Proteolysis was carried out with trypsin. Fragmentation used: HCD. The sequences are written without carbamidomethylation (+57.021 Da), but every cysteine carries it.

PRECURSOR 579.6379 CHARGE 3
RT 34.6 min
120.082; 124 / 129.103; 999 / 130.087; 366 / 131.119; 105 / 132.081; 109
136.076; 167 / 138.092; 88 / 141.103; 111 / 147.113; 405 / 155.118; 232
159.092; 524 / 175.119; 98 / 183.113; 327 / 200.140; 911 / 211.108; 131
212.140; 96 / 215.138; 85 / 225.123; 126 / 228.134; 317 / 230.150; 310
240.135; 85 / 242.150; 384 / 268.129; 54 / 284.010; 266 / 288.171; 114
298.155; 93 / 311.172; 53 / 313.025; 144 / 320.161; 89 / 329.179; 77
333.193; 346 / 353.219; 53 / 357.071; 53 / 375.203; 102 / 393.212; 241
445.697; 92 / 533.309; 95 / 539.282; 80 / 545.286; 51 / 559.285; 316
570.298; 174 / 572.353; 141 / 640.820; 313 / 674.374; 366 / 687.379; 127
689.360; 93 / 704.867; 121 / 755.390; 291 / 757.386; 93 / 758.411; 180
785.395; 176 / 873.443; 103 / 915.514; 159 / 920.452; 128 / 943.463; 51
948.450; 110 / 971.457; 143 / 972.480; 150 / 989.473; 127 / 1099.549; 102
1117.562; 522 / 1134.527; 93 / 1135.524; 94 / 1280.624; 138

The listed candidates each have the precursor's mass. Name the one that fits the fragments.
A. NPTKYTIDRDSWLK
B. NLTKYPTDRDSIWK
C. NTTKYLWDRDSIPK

NLTKYPTDRDSIWK (B). Matched b and y ions per candidate: 3 for A, 12 for B and 1 for C.

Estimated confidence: almost certain
Peak labels:
147.113	y1
333.193	y2
533.309	y4
1117.562	y9
559.285	y9^2+
1280.624	y10
640.820	y10^2+
704.867	y11^2+
755.390	y12^2+
228.134	b2
329.179	b3
545.286	b9^2+
129.103	y1-H2O
130.087	y1-NH3
1099.549	y9-H2O
211.108	b2-NH3
311.172	b3-H2O
200.140	a2
212.140	int. TK-H2O
215.138	int. LT
230.150	int. TK
375.203	int. TKY-H2O
393.212	int. TKY
136.076	immonium Y
159.092	immonium W